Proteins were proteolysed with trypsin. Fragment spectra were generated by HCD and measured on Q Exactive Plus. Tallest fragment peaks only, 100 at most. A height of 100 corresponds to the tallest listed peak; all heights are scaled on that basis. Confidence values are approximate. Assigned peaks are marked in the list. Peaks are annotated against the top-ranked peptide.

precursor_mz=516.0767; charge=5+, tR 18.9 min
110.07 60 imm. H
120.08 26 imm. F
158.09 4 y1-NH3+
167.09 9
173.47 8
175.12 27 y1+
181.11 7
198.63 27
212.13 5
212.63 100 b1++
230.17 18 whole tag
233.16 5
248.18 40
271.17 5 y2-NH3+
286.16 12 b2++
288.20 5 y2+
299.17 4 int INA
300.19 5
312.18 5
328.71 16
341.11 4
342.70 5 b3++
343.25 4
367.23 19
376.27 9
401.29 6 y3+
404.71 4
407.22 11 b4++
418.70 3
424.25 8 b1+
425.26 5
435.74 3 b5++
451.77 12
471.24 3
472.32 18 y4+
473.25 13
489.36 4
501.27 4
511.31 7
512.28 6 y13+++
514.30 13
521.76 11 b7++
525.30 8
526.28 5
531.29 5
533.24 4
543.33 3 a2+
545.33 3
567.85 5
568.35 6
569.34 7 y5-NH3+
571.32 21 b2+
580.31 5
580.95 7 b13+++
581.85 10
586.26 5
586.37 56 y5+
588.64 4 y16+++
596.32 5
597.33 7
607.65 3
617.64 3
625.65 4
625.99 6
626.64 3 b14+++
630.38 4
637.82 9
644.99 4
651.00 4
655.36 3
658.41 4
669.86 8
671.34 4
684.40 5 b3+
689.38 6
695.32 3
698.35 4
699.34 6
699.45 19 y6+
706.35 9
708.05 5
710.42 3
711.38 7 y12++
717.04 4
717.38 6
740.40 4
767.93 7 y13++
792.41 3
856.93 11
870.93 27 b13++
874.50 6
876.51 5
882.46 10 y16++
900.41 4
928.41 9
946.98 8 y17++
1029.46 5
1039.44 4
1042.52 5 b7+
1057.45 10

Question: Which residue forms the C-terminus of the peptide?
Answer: Arginine, written R.

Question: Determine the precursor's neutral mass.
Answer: It is 2575.347 Da, since (m/z − 1.00728) × 5 gives that value.

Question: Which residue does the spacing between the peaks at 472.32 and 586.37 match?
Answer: For a gap of 114.05, the match is asparagine (N), with residue mass 114.04.

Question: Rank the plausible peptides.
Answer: [+229.1629]-H[+57.0215]FIEGGDLGNREEHINALIR - 90%